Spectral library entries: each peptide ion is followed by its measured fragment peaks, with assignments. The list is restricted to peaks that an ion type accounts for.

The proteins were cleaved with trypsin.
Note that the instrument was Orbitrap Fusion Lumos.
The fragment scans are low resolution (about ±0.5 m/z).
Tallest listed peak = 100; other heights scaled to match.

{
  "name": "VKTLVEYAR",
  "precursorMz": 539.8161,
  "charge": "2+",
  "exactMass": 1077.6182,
  "Mz": [175.13, 228.20, 329.28, 409.29, 424.33, 481.53, 490.47, 530.80, 637.35, 638.23, 670.50, 750.47, 833.46, 851.48, 979.62],
  "rel": [1, 11, 2, 4, 1, 4, 17, 11, 15, 2, 1, 24, 13, 100, 3],
  "assignment": ["y1", "b2", "b3", "y3", "b4-H2O", "y8-H2O++", "y8++", "p-H2O++", "y5", "y5 M+1", "b6", "y6", "b7 or y7-H2O", "y7", "y8"]
}
Confidence: 0.99

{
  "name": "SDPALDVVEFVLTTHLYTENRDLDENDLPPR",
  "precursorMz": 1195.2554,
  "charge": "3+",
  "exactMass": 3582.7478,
  "Mz": [369.25, 371.18, 482.33, 484.27, 599.38, 698.41, 797.48, 840.50, 926.56, 1068.64, 1099.72, 1128.39, 1150.34, 1206.95, 1330.05, 1385.59, 1435.65, 1453.77, 1493.51],
  "rel": [8, 19, 43, 12, 17, 27, 13, 29, 15, 14, 30, 23, 54, 74, 100, 32, 25, 10, 90],
  "assignment": ["y3", "b4", "y4", "b5", "b6", "b7", "b8", "y7", "b9", "y9", "y18++", "y29+++", "y19++", "y20++", "y22++", "y23-H2O++ or y23-NH3++", "y12-H2O", "y12", "y25++"]
}
Confidence: 0.99

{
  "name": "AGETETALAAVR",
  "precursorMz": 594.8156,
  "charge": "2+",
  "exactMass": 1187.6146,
  "Mz": [175.16, 230.18, 256.18, 258.15, 274.22, 341.30, 345.25, 359.21, 416.33, 457.54, 470.34, 488.33, 529.46, 571.39, 585.64, 589.31, 600.43, 660.42, 684.48, 701.53, 812.47, 830.49, 897.50, 913.53, 914.54, 931.55],
  "rel": [10, 6, 7, 12, 11, 8, 15, 10, 25, 14, 11, 18, 43, 9, 20, 8, 50, 6, 14, 100, 11, 69, 11, 8, 24, 76],
  "assignment": ["y1", "a3", "y2-H2O", "b3", "y2", "b4-H2O", "y3", "b4", "y4", "y9-H2O++", "b5-H2O", "b5", "y5", "b6-H2O", "p-H2O++", "b6", "y6", "b7", "y7-NH3", "y7", "y8-H2O", "y8", "b10-H2O", "y9-H2O", "y9-NH3", "y9"]
}
Confidence: 0.99